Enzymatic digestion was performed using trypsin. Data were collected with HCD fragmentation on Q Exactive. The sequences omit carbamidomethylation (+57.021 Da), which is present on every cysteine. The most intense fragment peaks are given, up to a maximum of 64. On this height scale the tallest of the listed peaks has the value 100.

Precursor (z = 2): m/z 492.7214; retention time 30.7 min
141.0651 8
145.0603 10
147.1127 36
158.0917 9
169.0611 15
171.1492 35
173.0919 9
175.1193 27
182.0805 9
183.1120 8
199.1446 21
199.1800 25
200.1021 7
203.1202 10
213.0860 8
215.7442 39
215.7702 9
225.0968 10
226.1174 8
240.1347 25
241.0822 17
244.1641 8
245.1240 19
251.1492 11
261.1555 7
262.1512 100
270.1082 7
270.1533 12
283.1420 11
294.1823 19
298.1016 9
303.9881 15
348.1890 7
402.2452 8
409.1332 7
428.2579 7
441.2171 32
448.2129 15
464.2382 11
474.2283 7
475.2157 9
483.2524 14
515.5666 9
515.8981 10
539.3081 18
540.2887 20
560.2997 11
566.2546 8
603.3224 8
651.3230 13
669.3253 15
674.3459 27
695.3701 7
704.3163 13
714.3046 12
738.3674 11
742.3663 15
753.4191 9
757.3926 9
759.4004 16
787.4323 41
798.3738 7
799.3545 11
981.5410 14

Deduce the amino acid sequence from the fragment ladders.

Precursor neutral mass is 983.428 Da (m/z 492.7214, charge state 2+).

The y ladder begins at 19.018 (water plus a proton) and is read from the C-terminus:
y1 147.1127: +128.0949 = K
y2 294.1823: +147.0696 = F
y3 441.2171: +147.0348 = M(+15.99)
y4 540.2887: +99.0716 = V
y5 669.3253: +129.0366 = E
y6 798.3738: +129.0485 = E
From the last y ion to the intact peptide (MH+): 186.06 = a gap consistent with W, or A + D, or E + G

What the steps support is [gap 186.06]EEVM(ox)FK; they leave the rest open.

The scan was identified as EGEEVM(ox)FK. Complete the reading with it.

The gap of 186.06 is EG, calculated 186.064.
The whole peptide comes to 983.427 Da, against 983.428 measured.

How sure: near certain
Fragment assignments: y1 = 147.1127, b2-H2O = 169.0611, y2 = 294.1823, b3-H2O = 298.1016, y3 = 441.2171, y4 = 540.2887, y5-H2O = 651.3230, y5 = 669.3253, y6 = 798.3738